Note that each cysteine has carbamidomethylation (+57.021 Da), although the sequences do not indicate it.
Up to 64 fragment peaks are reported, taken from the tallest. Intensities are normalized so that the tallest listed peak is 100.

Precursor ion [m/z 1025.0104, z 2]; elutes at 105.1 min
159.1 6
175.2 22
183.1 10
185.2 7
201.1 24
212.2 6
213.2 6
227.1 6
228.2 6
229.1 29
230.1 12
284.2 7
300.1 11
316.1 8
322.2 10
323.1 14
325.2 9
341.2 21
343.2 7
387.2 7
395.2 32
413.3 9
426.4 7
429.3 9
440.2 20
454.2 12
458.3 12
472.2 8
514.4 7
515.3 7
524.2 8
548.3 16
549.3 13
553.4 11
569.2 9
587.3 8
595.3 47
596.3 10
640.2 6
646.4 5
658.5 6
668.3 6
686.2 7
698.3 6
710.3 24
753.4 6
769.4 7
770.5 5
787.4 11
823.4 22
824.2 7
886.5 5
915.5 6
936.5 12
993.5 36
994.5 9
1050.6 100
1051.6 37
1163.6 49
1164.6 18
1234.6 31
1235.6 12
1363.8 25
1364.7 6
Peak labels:
- 175.2: y1 +R
- 395.2: y3 +GY
- 524.2: y4 +E
- 595.3: y5 +A
- 710.3: y6 +D
- 823.4: y7 +L
- 936.5: y8 +L
- 993.5: y9 +G
- 1050.6: y10 +G
- 1163.6: y11 +L
- 1234.6: y12 +A
- 1363.8: y13 +E
- 229.1: b2 +VE
- 300.1: b3 +A
- 458.3: b5 +GT
- 886.5: b9
- 440.2: b5-H2O
- 553.4: b6-H2O
- 668.3: b7-H2O
- 201.1: a2
- 787.4: a8
- 596.3: y5 isotope
- 824.2: y7 isotope
- 994.5: y9 isotope
- 1051.6: y10 isotope
- 1164.6: y11 isotope
- 1235.6: y12 isotope
- 1364.7: y13 isotope
Candidate sequences:
* VEAGTLDEALGGLLDAEGYR (confidence 99%)
PTMs: none; Formula: C88H141N23O33; Calculated monoisotopic mass: 2048.0062 Da; Share of listed intensity explained: 68%; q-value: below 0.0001; From protein: Glycine cleavage system H protein (gcvH, A0QYG3); Species: Mycolicibacterium smegmatis

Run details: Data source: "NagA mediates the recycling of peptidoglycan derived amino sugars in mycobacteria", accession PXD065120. The sample was obtained from Mycolicibacterium smegmatis. Conditions of this sample: material: whole cells; medium: Middlebrook 7H9; time: mid-exponential phase (OD600 0.8); genotype: nagA deletion mutant. Proteins were cut into peptides with trypsin. Spectra from Orbitrap Fusion. Fragment masses are of low resolution, good to about 0.5 m/z.